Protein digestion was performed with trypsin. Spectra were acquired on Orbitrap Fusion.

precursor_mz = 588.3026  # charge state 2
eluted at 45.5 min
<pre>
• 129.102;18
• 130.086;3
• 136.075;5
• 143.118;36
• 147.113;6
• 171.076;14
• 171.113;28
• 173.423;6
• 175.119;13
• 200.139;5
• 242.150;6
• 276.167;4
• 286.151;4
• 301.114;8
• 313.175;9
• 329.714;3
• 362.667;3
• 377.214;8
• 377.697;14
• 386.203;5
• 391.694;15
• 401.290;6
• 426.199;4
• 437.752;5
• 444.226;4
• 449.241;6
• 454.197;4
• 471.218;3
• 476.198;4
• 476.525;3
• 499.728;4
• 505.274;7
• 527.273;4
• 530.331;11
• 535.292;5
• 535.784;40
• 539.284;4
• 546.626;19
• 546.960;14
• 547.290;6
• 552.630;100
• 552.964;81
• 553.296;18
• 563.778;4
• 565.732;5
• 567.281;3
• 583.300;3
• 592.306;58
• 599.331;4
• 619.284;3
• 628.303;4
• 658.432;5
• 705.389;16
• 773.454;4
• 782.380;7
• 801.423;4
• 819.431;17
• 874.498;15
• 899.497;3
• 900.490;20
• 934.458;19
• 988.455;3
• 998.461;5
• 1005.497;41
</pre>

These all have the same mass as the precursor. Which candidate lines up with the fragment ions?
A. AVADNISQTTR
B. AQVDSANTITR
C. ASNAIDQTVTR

Choice A, AVADNISQTTR. Number of matched b and y ions: 12 for A, 2 for B and 2 for C.

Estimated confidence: secure, 99%
Interpreted peaks:
y1+: 175.119
y2+: 276.167
y3+: 377.214
y4+: 505.274
y5+: 592.306
y6+: 705.389
y7+: 819.431
y8+: 934.458
y9+: 1005.497
b2+: 171.113
b3+: 242.150
b5+: 471.218
y7-H2O+: 801.423
b5-NH3+: 454.197
b6-NH3+: 567.281
a2+: 143.118
int(ADN): 301.114